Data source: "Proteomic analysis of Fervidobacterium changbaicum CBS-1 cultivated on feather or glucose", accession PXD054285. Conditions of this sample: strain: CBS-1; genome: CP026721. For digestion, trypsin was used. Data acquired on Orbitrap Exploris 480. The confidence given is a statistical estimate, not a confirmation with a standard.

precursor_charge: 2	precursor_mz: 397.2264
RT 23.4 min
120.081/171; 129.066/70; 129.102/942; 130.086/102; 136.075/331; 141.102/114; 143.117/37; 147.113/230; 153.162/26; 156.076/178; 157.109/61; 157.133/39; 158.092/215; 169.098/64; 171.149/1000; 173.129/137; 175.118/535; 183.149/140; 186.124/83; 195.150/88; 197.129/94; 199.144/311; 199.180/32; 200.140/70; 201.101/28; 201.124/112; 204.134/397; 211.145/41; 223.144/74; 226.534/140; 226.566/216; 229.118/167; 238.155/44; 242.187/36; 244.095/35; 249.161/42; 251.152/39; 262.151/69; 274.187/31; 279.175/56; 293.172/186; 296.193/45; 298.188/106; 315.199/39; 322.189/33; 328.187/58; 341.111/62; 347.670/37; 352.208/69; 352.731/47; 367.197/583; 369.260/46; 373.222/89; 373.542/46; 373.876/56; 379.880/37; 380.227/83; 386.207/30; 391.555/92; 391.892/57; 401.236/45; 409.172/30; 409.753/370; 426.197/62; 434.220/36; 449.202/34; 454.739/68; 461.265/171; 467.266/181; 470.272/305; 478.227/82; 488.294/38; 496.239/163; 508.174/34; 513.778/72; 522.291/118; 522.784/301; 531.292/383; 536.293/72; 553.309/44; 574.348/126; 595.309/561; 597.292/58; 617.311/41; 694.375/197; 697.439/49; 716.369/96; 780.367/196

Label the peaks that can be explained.
- y(1), 147.113
- y(2), 204.134
- y(3), 367.197
- y(4), 496.239
- y(5), 595.309
- y(6), 694.375
- b(2), 199.144
- y(1)-18, 129.102
- y(1)-17, 130.086
- y(2)-18, 186.124
- y(4)-18, 478.227
- a(2), 171.149
- internal VVE, 328.187
- internal VEYG, 449.202
- Imm-Y, 136.075

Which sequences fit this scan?
- VVVEYGK [99%]

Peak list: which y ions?
y1, y2, y3, y4, y5 and y6.

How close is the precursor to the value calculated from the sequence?
The calculated m/z equals 397.2264; accordingly, the error equals +0.1 ppm.

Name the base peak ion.
The ion observed at m/z 171.149 is a(2). It represents the first 2 residues (VV), charge 1+, minus CO.

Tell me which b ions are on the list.
b2.